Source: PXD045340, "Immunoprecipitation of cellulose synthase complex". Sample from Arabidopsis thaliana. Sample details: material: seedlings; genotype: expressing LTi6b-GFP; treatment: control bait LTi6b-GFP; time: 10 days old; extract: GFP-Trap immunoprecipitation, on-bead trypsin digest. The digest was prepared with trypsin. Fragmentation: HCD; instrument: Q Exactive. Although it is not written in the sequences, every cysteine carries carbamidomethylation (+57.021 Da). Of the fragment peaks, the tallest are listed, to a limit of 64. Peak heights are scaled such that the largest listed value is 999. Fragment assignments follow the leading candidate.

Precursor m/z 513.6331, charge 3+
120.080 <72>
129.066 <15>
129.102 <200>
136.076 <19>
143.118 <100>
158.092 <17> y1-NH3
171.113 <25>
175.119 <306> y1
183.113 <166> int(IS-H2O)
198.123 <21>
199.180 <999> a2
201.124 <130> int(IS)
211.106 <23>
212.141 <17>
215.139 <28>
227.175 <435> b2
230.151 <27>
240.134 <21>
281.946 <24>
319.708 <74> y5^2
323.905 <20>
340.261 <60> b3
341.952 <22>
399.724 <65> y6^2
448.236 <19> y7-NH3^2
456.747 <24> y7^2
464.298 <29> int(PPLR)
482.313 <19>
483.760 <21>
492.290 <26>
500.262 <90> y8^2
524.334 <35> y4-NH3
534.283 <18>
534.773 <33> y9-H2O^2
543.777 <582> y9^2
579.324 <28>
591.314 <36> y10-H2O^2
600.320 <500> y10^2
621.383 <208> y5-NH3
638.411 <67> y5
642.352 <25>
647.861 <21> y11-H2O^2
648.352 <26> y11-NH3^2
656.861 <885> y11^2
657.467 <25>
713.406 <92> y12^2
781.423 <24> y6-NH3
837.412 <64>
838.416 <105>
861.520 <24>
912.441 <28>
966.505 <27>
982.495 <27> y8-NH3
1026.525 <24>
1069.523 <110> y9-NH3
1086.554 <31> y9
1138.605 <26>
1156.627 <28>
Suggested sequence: LILISSNCPPLRR
Conf.: very strong, 99%
Elemental formula: C67H119N21O18S
Theoretical neutral mass: 1537.8763 Da
Mass error: +0.8 ppm
Share of listed intensity explained: 82%
Bond coverage: 9 of 12
Precursor neutral mass: 1537.877 Da